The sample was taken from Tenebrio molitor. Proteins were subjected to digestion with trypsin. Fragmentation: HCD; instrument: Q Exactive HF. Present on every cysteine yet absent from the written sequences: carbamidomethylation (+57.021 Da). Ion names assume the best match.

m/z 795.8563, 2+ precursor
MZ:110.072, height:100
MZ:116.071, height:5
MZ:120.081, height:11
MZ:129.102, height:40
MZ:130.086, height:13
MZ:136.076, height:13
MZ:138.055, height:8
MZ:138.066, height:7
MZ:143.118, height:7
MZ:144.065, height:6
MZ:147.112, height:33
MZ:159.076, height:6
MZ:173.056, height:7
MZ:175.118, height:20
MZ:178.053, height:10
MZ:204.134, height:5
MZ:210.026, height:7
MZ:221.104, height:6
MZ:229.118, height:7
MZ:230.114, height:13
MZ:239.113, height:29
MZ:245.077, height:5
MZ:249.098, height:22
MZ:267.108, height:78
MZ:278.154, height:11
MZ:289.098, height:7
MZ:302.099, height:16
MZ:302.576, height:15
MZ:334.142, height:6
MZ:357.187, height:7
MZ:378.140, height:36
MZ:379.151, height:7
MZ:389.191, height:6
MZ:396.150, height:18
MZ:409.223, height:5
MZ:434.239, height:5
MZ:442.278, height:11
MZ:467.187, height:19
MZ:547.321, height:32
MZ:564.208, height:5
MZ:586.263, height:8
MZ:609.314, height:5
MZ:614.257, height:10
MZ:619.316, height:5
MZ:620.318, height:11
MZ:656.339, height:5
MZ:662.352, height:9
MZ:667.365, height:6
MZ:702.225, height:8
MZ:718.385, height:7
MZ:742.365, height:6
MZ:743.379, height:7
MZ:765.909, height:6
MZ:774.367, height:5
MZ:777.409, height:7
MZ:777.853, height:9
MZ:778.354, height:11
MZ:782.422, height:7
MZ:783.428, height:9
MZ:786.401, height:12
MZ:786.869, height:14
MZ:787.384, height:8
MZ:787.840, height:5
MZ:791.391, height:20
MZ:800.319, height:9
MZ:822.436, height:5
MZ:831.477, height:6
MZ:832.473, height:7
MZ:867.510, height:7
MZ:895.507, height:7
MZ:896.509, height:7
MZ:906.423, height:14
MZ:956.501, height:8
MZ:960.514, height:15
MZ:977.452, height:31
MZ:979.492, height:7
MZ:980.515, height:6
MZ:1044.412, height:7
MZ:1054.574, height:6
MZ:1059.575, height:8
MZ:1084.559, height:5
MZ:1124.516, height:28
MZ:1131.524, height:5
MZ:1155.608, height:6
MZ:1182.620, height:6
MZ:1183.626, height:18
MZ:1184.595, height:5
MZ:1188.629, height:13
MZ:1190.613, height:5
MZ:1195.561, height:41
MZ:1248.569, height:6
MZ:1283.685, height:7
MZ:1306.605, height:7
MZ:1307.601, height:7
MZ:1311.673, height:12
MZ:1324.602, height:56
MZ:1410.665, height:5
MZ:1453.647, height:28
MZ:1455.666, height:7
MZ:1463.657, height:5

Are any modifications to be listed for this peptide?
None to report.

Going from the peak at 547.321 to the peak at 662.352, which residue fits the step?
The residue mass of aspartate (D) is 115.027, which matches the gap of 115.031.

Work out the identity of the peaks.
110.072  immonium H
120.081  immonium F
175.118  y1
229.118  internal-DL
239.113  a2
245.077  internal-DE
249.098  b2-H2O
267.108  b2
334.142  internal-FAD
378.140  b3-H2O
396.150  b3
434.239  y4
467.187  b4
547.321  y5
586.263  a5
614.257  b5
662.352  y6
774.367  y7-NH3
791.391  y7
800.319  b7
906.423  y8
977.452  y9
1124.516  y10
1195.561  y11
1306.605  y12-H2O
1307.601  y12-H2O 13C
1324.602  y12
1453.647  y13

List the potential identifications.
HEEAFADEDLATSR [firm, 99%]